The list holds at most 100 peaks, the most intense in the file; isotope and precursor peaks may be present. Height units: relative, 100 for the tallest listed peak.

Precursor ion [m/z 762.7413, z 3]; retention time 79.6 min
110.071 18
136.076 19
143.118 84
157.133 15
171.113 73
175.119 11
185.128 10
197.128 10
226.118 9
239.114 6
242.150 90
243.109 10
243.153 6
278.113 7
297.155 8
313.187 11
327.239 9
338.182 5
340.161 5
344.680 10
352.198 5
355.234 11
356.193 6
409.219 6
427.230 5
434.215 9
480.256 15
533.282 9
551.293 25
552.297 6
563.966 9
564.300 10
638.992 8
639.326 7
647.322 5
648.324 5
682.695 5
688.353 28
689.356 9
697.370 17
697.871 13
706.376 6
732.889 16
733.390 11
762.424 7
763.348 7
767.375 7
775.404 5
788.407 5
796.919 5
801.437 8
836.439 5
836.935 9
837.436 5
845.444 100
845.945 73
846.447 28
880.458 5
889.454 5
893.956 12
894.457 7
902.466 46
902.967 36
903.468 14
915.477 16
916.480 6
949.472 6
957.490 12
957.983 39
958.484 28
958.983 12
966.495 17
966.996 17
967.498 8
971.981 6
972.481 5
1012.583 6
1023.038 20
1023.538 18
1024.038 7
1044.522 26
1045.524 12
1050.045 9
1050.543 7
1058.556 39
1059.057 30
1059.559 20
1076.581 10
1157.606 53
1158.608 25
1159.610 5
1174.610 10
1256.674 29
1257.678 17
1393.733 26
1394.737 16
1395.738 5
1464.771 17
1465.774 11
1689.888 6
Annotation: 110.071 -> H immonium, 136.076 -> Y immonium, 143.118 -> a(2), 157.133 -> internal-AL-CO, 171.113 -> b(2), 175.119 -> y(1), 185.128 -> internal-AL, 226.118 -> internal-PQ, 242.150 -> b(3), 243.109 -> internal-QN, 243.153 -> b(3) isotope, 297.155 -> internal-PQA, 313.187 -> internal-ALQ, 327.239 -> a(4), 338.182 -> y(2), 340.161 -> internal-QNP, 344.680 -> y(6)++, 355.234 -> b(4), 356.193 -> internal-LQN, 409.219 -> y(3), 427.230 -> internal-ALQN, 434.215 -> internal-PQAH, 480.256 -> y(4), 533.282 -> internal-PQAHV, 551.293 -> y(5), 552.297 -> y(5) isotope, 688.353 -> y(6), 689.356 -> y(6) isotope, 697.370 -> y(12)++, 697.871 -> y(12)++ isotope, 732.889 -> y(13)++, 733.390 -> y(13)++ isotope, 788.407 -> y(14)-NH3++, 796.919 -> y(14)++, 801.437 -> y(7), 836.439 -> y(15)-H2O++, 836.935 -> y(15)-NH3++, 837.436 -> y(15)-NH3++ isotope, 845.444 -> y(15)++, 845.945 -> y(15)++ isotope, 846.447 -> y(15)++ 2nd isotope, 893.956 -> y(16)-NH3++, 894.457 -> y(16)-NH3++ isotope, 902.466 -> y(16)++, 902.967 -> y(16)++ isotope, 903.468 -> y(16)++ 2nd isotope, 915.477 -> y(8), 916.480 -> y(8) isotope, 957.490 -> y(17)-H2O++, 957.983 -> y(17)-NH3++, 958.484 -> y(17)-NH3++ isotope, 958.983 -> y(17)-NH3++ 2nd isotope, 966.495 -> y(17)++, 966.996 -> y(17)++ isotope, 967.498 -> y(17)++ 2nd isotope, 1023.038 -> y(18)++, 1023.538 -> y(18)++ isotope, 1024.038 -> y(18)++ 2nd isotope, 1044.522 -> y(9), 1045.524 -> y(9) isotope, 1050.045 -> y(19)-NH3++, 1050.543 -> y(19)-NH3++ isotope, 1058.556 -> y(19)++, 1059.057 -> y(19)++ isotope, 1059.559 -> y(19)++ 2nd isotope, 1157.606 -> y(10), 1158.608 -> y(10) isotope, 1159.610 -> y(10) 2nd isotope, 1256.674 -> y(11), 1257.678 -> y(11) isotope, 1393.733 -> y(12), 1394.737 -> y(12) isotope, 1395.738 -> y(12) 2nd isotope, 1464.771 -> y(13), 1465.774 -> y(13) isotope, 1689.888 -> y(15)
Rank 1: AVALQNPQAHVIENLHAAAYR
Posterior probability: 99%
Mods: none | Formula: C101H160N32O29 | Mass error: -0.4 ppm | Intensity explained: 90% | Bonds covered: 19 of 20 | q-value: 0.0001 | Protein: Cytochrome b-c1 complex subunit 2, mitochondrial (UQCRC2, P23004) | Residues: 163-183 | Protein's organism: Bos taurus | Stretches of unproven order: A1-V2

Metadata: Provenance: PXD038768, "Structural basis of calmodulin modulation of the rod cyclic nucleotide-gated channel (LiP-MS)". Organism: Bos taurus. Recorded for this sample: material: rod outer segment membranes. The protein sample was treated with trypsin for digestion. Tandem mass spectra were obtained on Orbitrap Exploris 480 by means of HCD fragmentation.